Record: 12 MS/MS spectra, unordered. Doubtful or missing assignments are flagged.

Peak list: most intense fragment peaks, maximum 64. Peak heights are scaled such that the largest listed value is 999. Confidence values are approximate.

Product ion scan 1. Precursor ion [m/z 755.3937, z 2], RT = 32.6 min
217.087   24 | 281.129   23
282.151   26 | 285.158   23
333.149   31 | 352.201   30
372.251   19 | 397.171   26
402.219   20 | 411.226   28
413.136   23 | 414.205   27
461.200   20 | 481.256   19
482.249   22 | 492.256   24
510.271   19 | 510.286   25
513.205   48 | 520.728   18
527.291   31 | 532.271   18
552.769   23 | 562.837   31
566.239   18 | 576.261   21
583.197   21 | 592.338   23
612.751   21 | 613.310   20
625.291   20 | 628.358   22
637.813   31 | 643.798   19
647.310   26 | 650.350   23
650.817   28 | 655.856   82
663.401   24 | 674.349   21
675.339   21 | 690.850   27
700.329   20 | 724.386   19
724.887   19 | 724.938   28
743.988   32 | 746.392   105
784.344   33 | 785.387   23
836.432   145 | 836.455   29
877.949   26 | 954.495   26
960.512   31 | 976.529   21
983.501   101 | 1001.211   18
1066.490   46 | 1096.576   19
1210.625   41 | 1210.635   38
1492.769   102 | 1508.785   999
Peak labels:
ion	m/z
y4	482.249
y7 +PEK	836.432
y8 +F	983.501
y8 2+	492.256
y9 +I	1096.576
y10 +N	1210.625
b4	414.205
b5 +I	527.291
b6 +F	674.349
b3-H2O	282.151
b4-NH3	397.171
precursor-H2O 2+	746.392
Putative peptide: EAVNIFPEKGSYR (good, 90%)
Modified residues: none | Monoisotopic mass: 1508.7623 Da | Explained intensity: 20%

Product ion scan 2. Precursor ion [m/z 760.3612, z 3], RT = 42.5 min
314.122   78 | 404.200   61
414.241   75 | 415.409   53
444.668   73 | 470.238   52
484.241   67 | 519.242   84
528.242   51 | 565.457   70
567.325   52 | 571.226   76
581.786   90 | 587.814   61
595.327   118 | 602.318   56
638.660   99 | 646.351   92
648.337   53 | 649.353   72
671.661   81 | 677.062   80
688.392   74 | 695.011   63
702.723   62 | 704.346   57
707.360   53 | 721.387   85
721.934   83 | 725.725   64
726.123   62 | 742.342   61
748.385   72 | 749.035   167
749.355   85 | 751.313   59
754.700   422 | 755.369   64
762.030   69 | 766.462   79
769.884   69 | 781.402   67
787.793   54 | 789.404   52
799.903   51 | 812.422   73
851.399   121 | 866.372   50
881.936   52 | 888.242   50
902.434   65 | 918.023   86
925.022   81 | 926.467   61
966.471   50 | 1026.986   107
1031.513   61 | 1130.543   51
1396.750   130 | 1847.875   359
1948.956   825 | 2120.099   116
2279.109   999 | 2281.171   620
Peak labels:
ion	m/z
y4	567.325
y15	1847.875
y16 +T	1948.956
y17 2+ +L	1031.513
y16-NH3 2+	966.471
Putative peptide: C[Carbamidomethyl]GLTSSNYSELSHLYEKYK (tentative, 60%)

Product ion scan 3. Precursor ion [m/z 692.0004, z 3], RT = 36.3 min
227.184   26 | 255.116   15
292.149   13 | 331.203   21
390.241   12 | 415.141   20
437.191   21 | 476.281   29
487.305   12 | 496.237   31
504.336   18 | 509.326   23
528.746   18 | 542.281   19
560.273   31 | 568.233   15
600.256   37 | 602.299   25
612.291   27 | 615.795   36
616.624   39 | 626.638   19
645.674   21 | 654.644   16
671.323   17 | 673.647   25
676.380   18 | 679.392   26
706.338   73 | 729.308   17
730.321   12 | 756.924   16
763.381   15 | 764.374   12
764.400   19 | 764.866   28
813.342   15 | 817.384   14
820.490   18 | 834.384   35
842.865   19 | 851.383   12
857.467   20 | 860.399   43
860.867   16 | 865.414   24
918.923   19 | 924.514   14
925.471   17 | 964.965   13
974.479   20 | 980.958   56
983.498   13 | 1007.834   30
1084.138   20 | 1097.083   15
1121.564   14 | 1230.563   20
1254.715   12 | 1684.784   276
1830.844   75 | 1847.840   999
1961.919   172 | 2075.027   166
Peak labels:
ion	m/z
y3 +PSK	331.203
y4 +R	487.305
y9 2+	560.273
y11 2+ +YE	706.338
y13 +C[Carbamidomethyl]L	1684.784
y14 +Y	1847.840
y15 2+ +I	980.958
b3 +IIY	390.241
y10-H2O	1230.563
y10-H2O 2+	615.795
y13-NH3 2+	834.384
y14-NH3	1830.844
int. IYC[Carbamidomethyl]	437.191
int. YC[Carbamidomethyl]LY	600.256
Putative peptide: IIYC[Carbamidomethyl]LYEHC[Carbamidomethyl]FSTRPSK (good, 90%)
Modified residues: carbamidomethylation on C4 and carbamidomethylation on C9 | Monoisotopic mass: 2072.9812 Da | Explained intensity: 57%

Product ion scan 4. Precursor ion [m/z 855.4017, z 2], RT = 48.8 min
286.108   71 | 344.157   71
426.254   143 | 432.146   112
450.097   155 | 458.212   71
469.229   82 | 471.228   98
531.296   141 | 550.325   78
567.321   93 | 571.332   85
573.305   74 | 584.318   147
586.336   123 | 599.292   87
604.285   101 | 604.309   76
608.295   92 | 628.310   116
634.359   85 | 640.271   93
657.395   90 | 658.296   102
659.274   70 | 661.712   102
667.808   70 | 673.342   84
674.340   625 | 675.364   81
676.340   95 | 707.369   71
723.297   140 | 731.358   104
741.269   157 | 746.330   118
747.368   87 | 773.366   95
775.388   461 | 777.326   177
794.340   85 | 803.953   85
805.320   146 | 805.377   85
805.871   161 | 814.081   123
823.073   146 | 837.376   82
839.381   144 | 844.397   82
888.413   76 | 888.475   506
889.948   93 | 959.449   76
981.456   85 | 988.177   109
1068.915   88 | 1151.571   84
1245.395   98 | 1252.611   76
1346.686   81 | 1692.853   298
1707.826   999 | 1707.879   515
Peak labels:
ion	m/z
y6	674.340
y7 +T	775.388
y8 +L	888.475
y11 +SNY	1252.611
y14 2+ +GDW	805.871
b4	458.212
b6 +SN	659.274
b7-NH3	805.320
Putative peptide: VGDWSNYLTPEMAAR (good, 90%)
Modified residues: none | Monoisotopic mass: 1708.7879 Da | Explained intensity: 23%

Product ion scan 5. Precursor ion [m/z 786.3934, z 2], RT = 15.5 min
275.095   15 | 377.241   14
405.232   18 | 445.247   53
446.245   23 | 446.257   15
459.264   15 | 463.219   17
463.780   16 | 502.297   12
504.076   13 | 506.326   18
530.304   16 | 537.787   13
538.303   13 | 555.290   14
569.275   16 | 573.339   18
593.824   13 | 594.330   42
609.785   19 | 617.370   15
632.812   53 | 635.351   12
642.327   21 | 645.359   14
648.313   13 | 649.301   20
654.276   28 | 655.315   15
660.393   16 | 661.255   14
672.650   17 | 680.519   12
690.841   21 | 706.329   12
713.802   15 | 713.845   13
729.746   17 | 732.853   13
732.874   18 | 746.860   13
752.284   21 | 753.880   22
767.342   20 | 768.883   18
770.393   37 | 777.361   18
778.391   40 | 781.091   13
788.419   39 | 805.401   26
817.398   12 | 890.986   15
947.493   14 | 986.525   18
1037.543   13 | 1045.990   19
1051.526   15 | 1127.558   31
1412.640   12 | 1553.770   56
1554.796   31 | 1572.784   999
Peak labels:
ion	m/z
y4	445.247
y6 +SL	645.359
y7 +C[Carbamidomethyl]	805.401
b3 +RFT	405.232
b9	1127.558
a3	377.241
Putative peptide: RFTPHQC[Carbamidomethyl]SLPSNK (good, 90%)
Modified residues: carbamidomethylation on C7 | Monoisotopic mass: 1570.7674 Da | Explained intensity: 7%

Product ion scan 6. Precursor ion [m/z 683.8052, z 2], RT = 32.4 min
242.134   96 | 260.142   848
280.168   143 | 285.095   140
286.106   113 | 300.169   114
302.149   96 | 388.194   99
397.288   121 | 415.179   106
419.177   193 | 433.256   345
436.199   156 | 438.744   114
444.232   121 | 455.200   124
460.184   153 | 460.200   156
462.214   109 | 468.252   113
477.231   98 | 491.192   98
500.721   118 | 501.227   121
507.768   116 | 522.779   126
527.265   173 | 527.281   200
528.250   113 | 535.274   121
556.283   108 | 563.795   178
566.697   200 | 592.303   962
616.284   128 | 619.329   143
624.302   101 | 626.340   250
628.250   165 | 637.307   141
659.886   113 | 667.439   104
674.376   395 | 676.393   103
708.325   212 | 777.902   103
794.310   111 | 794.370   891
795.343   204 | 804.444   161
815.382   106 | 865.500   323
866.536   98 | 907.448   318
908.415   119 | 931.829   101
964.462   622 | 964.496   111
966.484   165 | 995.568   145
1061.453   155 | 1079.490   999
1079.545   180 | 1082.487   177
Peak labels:
ion	m/z
y3 +C[Carbamidomethyl]TR	436.199
y4 +V	535.274
y5 +G	592.303
y7 +SD	794.370
y8 +L	907.448
y9 +G	964.462
y10 +D	1079.490
b4	460.184
y3-NH3	419.177
y10-H2O	1061.453
a2	260.142
Putative peptide: TWDGLSDGVC[Carbamidomethyl]TR (good, 90%)
Modified residues: carbamidomethylation on C10 | Monoisotopic mass: 1365.5983 Da | Explained intensity: 41%

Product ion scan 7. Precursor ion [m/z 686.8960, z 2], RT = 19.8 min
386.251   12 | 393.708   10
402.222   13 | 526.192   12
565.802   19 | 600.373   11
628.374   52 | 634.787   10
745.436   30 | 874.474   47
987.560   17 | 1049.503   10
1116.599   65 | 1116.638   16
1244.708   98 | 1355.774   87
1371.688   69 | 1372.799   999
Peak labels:
ion	m/z
y6	745.436
y7 +E	874.474
y8 +I	987.560
y9 +E	1116.599
y10 +K	1244.708
b5	628.374
precursor	1372.799
Putative peptide: KKEIELQVTER (firm, 99%)
Modified residues: none | Monoisotopic mass: 1371.7722 Da | Explained intensity: 83%

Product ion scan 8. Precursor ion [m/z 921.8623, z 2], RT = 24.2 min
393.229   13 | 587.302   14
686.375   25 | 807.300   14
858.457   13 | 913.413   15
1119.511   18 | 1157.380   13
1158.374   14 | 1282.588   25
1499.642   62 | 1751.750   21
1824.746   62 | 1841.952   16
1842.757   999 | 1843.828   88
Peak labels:
ion	m/z
y3 +FAR	393.229
y5 +GH	587.302
y6 +V	686.375
y10	1119.511
y11 +Y	1282.588
y13 +GC[Carbamidomethyl]	1499.642
b11	1157.380
precursor	1842.757
b11 M+1	1158.374
Putative peptide: GGNDGC[Carbamidomethyl]YTC[Carbamidomethyl]GDVGHFAR (good, 90%)
Modified residues: carbamidomethylation on C6 and carbamidomethylation on C9 | Monoisotopic mass: 1841.7210 Da | Explained intensity: 84%

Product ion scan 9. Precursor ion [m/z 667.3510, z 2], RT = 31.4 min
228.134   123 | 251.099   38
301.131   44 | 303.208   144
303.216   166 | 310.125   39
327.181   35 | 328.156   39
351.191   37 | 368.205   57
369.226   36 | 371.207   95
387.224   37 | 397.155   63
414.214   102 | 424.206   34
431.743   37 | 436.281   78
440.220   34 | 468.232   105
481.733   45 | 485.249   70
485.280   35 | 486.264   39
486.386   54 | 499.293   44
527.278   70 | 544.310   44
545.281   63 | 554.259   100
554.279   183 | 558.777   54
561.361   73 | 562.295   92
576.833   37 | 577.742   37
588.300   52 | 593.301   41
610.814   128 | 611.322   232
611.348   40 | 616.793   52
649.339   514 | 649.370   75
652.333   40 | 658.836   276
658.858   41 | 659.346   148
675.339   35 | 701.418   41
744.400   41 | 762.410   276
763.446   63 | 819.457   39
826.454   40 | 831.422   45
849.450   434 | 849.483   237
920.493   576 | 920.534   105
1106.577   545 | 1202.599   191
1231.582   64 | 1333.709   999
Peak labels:
ion	m/z
y2 +KR	303.216
y5 +SGD	562.295
y6 +S	649.339
y7 +L	762.410
y8 +S	849.450
y9 +A	920.493
y10 +W	1106.577
y11 2+ +N	610.814
b2 +LN	228.134
b3 +W	414.214
b4 +A	485.249
y5-NH3	545.281
y7-H2O	744.400
y8-H2O	831.422
y11-H2O	1202.599
b4-NH3	468.232
b5-H2O	554.279
precursor-NH3 2+	658.836
int. NW	301.131
Putative peptide: LNWASLSSGDKR (firm, 99%)
Modified residues: none | Monoisotopic mass: 1332.6786 Da | Explained intensity: 51%

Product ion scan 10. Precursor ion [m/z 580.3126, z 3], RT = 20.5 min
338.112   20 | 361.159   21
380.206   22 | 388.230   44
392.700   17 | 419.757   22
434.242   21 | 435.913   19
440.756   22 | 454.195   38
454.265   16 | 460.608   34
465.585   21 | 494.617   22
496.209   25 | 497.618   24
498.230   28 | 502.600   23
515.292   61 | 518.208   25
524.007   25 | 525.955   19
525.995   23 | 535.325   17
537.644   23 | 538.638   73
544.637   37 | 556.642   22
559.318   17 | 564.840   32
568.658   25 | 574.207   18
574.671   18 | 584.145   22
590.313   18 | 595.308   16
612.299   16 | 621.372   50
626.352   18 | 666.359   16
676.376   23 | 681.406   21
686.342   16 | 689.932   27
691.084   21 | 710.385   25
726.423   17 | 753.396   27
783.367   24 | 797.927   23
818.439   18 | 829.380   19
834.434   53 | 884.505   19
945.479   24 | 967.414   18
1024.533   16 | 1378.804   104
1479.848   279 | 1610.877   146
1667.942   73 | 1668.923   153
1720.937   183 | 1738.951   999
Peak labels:
ion	m/z
y4	388.230
y9 2+	515.292
y11 2+ +IV	621.372
y12 +H	1378.804
y13 +T	1479.848
y14 +M	1610.877
y15 2+ +G	834.434
y15 3+	556.642
b4	361.159
b7 +HIV	710.385
b12 2+	676.376
b14 2+ +PG	753.396
y7-H2O	726.423
precursor	1738.951
Putative peptide: AGMTHIVREVEKPGSK (good, 90%)
Modified residues: none | Monoisotopic mass: 1737.9196 Da | Explained intensity: 56%

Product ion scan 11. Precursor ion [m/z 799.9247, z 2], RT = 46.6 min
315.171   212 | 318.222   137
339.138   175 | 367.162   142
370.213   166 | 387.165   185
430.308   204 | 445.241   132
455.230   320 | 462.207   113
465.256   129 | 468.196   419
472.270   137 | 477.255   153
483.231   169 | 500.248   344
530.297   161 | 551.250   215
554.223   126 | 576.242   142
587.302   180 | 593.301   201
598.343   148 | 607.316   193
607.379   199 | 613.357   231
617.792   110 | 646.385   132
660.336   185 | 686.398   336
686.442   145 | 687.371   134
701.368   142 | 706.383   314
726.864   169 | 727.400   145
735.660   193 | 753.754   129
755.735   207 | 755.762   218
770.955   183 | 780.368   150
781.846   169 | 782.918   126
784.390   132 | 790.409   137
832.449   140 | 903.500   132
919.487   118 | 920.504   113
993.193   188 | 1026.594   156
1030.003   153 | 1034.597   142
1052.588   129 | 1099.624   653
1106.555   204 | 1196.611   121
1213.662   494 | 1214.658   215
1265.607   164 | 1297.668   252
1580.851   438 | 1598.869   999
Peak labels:
ion	m/z
y4	430.308
y6 +ES	646.385
y8 +DA	832.449
y9 +A	903.500
y11 +PV	1099.624
y12 +N	1213.662
b3 +LNS	315.171
b5 +AN	500.248
b5-NH3	483.231
b13-NH3	1265.607
y12 M+1	1214.658
Putative peptide: LNSANPVADAESIVAK (good, 90%)
Modified residues: none | Monoisotopic mass: 1597.8312 Da | Explained intensity: 22%

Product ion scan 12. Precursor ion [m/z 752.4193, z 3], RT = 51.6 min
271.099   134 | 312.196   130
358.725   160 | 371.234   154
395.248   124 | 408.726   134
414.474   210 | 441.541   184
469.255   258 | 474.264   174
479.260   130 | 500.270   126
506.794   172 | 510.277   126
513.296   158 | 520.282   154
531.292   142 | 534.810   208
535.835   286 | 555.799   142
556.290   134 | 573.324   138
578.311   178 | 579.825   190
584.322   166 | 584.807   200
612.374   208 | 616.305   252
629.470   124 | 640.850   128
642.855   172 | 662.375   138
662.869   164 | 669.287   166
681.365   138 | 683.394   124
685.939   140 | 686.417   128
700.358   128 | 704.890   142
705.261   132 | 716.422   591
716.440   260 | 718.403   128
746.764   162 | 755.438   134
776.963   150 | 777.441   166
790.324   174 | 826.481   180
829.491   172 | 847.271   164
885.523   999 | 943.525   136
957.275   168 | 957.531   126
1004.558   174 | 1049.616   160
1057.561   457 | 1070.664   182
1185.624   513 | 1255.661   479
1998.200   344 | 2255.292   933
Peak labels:
ion	m/z
y6	716.422
y7 +L	829.491
y10 +ALG	1070.664
y10 2+	535.835
y17 2+	885.523
b4	371.234
b11	1057.561
b12 +Q	1185.624
b20 2+	1004.558
b11-H2O 2+	520.282
b12-H2O 2+	584.322
b12-NH3 2+	584.807
b15-H2O 2+	704.890
precursor-NH3 3+	746.764
Putative peptide: TGVLDEKAAATQALGLFALHTK (good, 90%)
Modified residues: none | Monoisotopic mass: 2254.2321 Da | Explained intensity: 32%

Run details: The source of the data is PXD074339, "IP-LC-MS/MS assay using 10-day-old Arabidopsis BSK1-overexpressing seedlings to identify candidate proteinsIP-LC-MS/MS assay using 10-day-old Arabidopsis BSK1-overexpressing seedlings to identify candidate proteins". Species sampled: Arabidopsis thaliana. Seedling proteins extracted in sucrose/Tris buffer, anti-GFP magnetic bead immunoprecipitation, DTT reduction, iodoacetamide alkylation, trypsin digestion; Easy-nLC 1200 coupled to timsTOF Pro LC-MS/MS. Sample details: material: seedlings; time: 10 days; extract: anti-GFP immunoprecipitation. Proteolysis was carried out with trypsin. Acquired on timsTOF Pro with CID.